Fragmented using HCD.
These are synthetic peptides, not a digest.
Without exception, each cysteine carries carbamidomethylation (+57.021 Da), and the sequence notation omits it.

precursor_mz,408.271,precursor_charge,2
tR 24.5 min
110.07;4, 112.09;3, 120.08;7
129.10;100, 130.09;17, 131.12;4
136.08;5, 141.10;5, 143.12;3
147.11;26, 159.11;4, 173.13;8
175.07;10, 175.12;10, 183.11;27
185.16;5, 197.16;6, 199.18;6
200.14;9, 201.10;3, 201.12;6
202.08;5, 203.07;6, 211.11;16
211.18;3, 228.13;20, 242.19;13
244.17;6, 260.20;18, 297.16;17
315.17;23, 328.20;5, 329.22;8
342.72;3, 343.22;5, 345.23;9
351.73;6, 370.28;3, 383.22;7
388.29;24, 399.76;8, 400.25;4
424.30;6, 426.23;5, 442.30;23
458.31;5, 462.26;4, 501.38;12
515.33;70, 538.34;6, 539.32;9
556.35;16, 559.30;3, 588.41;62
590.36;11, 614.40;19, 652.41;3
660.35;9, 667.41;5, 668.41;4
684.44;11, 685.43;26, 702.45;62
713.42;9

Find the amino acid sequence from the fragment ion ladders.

The uncharged mass of the precursor at m/z 408.271 (2+) is 814.527 Da.

From the C-terminus, the y series, with water plus one proton (19.018) as its origin:
y1 147.11: +128.09 = K
y2 260.20: +113.09 = L/I
y3 388.29: +128.09 = K
y4 501.38: +113.09 = L/I
y5 588.41: +87.03 = S
y6 702.45: +114.04 = N
Interval from the last y ion to the full peptide (MH+): 113.08 = L/I

The b ions, taken from the N-terminus, build up from a proton (1.007):
b2 228.13: +227.12 = a mass that would fit A + R, or L/I + N, or Q + V
b3 315.17: +87.04 = S
b5 556.35: +241.18 = a mass that would fit K + L/I
From: last b ion; to: whole peptide (MH+ - H2O); difference: 241.17 = a mass that would fit K + L/I

The peptide assignment is LNSLKLK, for which the calculated mass is 814.528 Da. Telling L from I takes more than these masses.

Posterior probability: 0.99
Peak annotations: 129.10: y(1)-H2O, 702.45: y(6), 588.41: y(5), 183.11: SL-H2O internal, 685.43: y(6)-NH3, 147.11: y(1), 388.29: y(3), 315.17: b(3), 442.30: SLKL internal, 228.13: b(2), 260.20: y(2), 130.09: y(1)-NH3, 297.16: b(3)-H2O, 556.35: b(5), 211.11: b(2)-NH3, 242.19: y(2)-H2O, 501.38: y(4), 684.44: y(6)-H2O, 539.32: b(5)-NH3, 200.14: a(2), 399.76: parent-NH3++, 329.22: SLK internal, 173.13: SL-CO internal, 201.12: SL internal, 351.73: y(6)++, 202.08: NS internal, 343.22: y(6)-NH3++, 342.72: y(6)-H2O++, 370.28: y(3)-H2O, 652.41: b(6)-NH3